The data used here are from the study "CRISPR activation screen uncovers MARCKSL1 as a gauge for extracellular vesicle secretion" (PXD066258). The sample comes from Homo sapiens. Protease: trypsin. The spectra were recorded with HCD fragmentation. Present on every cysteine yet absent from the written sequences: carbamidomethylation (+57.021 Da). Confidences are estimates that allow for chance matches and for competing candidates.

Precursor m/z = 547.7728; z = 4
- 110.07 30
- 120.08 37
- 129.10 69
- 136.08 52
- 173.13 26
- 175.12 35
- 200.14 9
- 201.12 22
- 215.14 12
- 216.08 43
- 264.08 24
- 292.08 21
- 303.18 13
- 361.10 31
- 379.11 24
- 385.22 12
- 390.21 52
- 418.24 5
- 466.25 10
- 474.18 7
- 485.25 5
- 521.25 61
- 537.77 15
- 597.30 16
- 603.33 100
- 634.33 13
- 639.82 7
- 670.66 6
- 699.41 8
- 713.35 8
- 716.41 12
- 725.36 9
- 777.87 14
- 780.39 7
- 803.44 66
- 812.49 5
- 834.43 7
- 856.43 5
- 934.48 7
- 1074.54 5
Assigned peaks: 175.12 -> y1 +R; 303.18 -> y3 +GA; 390.21 -> y4 +S; 521.25 -> y5 +M; 634.33 -> y6 +I; 385.22 -> b3 +IRD; 597.30 -> b5 +PN(deam); 725.36 -> b6 +Q; 713.35 -> b13^2; 777.87 -> b14^2 +E; 639.82 -> b12-18^2
Putative peptide: IRDPN(deam)QGGKDITEEIMSGAR
Confidence: 85%
Other possibilities: something unlisted [15%]
Precursor mass error: +1.4 ppm | Species: Homo sapiens | Residues the ladder does not order: I1-D3, P4-N5, G7-E13, G18-A19